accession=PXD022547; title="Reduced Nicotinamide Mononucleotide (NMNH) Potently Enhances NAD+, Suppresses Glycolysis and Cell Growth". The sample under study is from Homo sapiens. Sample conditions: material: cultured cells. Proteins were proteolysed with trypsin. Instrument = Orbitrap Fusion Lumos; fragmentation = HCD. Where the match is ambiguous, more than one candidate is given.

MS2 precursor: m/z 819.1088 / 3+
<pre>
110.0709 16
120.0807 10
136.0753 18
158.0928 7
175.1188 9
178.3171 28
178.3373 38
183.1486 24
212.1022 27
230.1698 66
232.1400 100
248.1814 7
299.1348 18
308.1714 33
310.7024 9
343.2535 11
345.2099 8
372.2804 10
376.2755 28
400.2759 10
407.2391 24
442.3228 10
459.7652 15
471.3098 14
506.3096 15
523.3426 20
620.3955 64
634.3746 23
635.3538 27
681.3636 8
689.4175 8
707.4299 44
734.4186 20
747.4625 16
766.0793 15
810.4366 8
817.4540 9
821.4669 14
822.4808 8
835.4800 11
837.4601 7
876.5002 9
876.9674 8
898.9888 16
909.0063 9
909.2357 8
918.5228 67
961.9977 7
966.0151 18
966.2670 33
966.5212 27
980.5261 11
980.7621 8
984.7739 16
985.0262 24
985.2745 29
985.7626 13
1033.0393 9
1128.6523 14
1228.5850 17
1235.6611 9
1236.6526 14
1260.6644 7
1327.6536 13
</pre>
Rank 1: GLHVVEVTYDDVPIPNSPFK[TMT6plex]
Chance of being right: 99%
Not ruled out: none in contention
Molecular formula: C111[13C]4H176N25[15N]O33; Monoisotopic mass: 2454.2998 Da; Precursor error: +2.0 ppm; Explained intensity: 49%; Cleavages seen: 13 of 19; Source protein: Filamin-B (FLNB, O75369); Observed mass: 2454.305 Da; Residues whose order the peaks leave open: G1-H3, T8-D11, P13-I14
Fragment assignments:
ion	m/z
y(6)	918.5228
whole tag	230.1698
y(3)	620.3955
y(4)	707.4299
b(3)	308.1714
y(1)	376.2755
internal PN	212.1022
b(6)	635.3538
b(4)	407.2391
b(7)	734.4186
y(2)	523.3426
internal PNS	299.1348
immonium Y	136.0753
b(11)	1228.5850
immonium H	110.0709
y(6)(2+)	459.7652
b(5)	506.3096
y(8)	1128.6523
y(5)	821.4669
b(12)	1327.6536
b(9)-H2O	980.5261
immonium F	120.0807
b(8)-H2O	817.4540
y(3)(2+)	310.7024
y(4)-H2O(2+)	345.2099
y(4)-H2O	689.4175